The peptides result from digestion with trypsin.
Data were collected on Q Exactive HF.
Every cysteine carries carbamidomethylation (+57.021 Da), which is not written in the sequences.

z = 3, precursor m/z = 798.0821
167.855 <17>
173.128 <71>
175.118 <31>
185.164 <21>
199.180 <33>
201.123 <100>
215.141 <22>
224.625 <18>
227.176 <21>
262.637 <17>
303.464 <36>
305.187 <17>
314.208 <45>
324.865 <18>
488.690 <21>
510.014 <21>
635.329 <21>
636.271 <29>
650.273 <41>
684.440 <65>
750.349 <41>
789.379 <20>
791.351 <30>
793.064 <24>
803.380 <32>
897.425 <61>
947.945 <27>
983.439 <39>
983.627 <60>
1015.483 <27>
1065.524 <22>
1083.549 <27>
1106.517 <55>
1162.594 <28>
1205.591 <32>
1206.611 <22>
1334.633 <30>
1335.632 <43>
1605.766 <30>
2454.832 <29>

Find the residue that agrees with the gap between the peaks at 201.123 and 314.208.
A gap of 113.085 fits leucine or isoleucine (L/I), residue mass 113.084.

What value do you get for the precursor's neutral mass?
A neutral mass of 2391.224 Da follows from (m/z − 1.00728) × 3.

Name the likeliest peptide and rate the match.
* TVILATGMGTLEVNELDSKDASK 99%

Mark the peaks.
201.123 (b2) | 173.128 (a2) | 897.425 (y17++) | 1106.517 (y10) | 314.208 (b3) | 1335.632 (y12 isotope) | 750.349 (y7) | 1205.591 (y11) | 803.380 (y15++) | 1605.766 (y15) | 1334.633 (y12) | 947.945 (y18++) | 635.329 (y6) | 305.187 (y3)

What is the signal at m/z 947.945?
The ion observed at m/z 947.945 is y18++. It represents the last 18 residues (TGMGTLEVNELDSKDASK), charge 2+.